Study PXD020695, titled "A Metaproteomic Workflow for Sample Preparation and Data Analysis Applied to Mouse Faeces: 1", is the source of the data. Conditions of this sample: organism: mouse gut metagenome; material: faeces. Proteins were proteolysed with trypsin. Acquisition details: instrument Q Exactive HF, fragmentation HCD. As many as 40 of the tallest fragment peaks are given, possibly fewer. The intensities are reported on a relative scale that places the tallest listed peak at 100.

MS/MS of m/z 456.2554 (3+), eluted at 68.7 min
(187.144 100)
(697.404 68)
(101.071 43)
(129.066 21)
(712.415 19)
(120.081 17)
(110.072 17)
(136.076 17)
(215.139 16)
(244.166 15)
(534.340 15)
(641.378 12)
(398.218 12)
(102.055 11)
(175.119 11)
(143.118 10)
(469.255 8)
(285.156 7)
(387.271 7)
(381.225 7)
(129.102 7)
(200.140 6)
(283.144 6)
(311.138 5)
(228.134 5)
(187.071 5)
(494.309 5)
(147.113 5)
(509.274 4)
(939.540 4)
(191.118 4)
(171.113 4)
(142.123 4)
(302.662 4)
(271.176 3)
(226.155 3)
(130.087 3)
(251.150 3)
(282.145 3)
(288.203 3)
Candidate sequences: {"GAEGLNIAFLHPK": "almost certain"}
PTMs: none
Formula: C63H99N17O17
Explained intensity: 43%
Observed mass: 1365.744 Da
Order not fixed by the main ion series: G1-A2, E3-L5, N6-I7
Interpreted peaks:
101.071  a2
102.055  immonium E
110.072  immonium H
120.081  immonium F
129.066  b2
129.102  y1-18
130.087  y1-17
147.113  y1
191.118  y3^2
226.155  y2-18
244.166  y2
285.156  GLN internal
381.225  y3
398.218  FLH internal
469.255  AFLH internal
494.309  y4
641.378  y5
712.415  y6
939.540  y8